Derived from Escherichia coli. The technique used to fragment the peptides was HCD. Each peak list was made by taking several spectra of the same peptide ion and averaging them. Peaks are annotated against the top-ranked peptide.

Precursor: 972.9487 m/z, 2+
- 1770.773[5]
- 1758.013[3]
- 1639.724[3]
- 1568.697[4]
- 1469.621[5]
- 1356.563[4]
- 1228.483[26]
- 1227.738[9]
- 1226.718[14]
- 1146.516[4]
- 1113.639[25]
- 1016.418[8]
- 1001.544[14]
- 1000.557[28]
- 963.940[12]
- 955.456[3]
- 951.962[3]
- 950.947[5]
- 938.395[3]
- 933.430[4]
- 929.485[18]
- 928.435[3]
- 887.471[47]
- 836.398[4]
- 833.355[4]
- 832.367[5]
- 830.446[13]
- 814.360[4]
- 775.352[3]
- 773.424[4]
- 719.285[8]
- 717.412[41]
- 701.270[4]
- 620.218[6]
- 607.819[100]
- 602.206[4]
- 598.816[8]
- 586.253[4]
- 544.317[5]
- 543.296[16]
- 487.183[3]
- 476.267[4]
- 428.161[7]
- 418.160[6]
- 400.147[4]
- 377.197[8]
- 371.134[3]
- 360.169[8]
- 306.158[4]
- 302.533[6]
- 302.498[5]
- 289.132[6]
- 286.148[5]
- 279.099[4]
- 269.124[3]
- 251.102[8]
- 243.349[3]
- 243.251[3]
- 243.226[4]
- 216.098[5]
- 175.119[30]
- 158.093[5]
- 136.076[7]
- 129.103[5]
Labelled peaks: y1 at 175.119, y2 at 306.158, y3 at 377.197, y4 at 476.267, y6 at 717.412, y8 at 929.485, y9^2+ at 543.296, y10^2+ at 607.819, b3 at 371.134, b4 at 428.161, b9 at 1016.418, b11 at 1228.483, b12 at 1356.563, b13 at 1469.621, b14 at 1568.697, b15 at 1639.724, b16 at 1770.773, y1-NH3 at 158.093, y2-NH3 at 289.132, y3-NH3 at 360.169, y10-H2O^2+ at 598.816, y15-NH3^2+ at 836.398, precursor-H2O^2+ at 963.940, int. ER at 286.148
Top hit: C[Pyro-carbamidomethyl]INGSTDERPDQLVAMR [0.99]
Calculated monoisotopic mass: 1943.8829 Da | Intensity explained: 53% | Source protein: Zinc transport protein ZntB (zntB, P64423) | Residues: 92-108 | Organism: Escherichia coli | Order not fixed by the main ion series: C1-N3, S5-D7, P10-D11